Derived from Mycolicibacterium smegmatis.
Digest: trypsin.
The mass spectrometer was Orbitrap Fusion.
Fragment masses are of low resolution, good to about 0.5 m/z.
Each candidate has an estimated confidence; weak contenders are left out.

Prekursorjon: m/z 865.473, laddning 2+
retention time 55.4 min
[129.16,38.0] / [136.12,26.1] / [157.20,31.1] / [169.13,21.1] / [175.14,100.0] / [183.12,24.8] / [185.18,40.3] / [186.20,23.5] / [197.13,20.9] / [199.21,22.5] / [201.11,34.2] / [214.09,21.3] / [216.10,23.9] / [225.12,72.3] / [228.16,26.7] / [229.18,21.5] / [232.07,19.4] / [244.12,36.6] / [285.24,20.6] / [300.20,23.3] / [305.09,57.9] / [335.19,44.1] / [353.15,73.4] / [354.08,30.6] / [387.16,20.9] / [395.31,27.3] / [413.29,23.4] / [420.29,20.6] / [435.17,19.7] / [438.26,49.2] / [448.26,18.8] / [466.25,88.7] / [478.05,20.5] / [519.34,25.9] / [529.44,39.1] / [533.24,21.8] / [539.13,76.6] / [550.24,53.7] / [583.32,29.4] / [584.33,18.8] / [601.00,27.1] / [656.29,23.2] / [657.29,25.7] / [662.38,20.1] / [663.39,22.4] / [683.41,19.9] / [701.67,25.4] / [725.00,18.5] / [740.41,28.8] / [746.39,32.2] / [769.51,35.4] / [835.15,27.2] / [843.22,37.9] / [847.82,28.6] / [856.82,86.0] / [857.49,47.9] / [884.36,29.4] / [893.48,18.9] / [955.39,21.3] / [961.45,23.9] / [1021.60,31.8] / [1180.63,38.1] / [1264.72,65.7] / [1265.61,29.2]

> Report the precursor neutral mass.
M = (m/z − 1.00728) × 2 = 1728.931 Da.

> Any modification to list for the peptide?
None.

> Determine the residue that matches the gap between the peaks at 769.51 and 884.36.
The residue mass of aspartate (D) is 115.03, which matches the gap of 114.85.

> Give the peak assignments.
129.16 y1-H2O; 197.13 a2; 225.12 b2; 244.12 y2; 335.19 b3-H2O; 353.15 b3; 438.26 a4; 448.26 b4-H2O; 466.25 b4; 519.34 y4; 656.29 y5; 662.38 b6; 769.51 y6; 856.82 prec-H2O^2; 884.36 y7; 955.39 y8; 961.45 b9; 1264.72 y11; 1265.61 y11 M+1

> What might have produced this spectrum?
HSQIPVIADIHFQPK
Est. probability: 0.99
Alternatives: none close

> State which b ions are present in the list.
b2, b3, b4, b6 and b9.

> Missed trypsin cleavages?
No site was missed.

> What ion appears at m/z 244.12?
It is y2 at m/z 244.12: the last 2 residues (PK), charge 1+.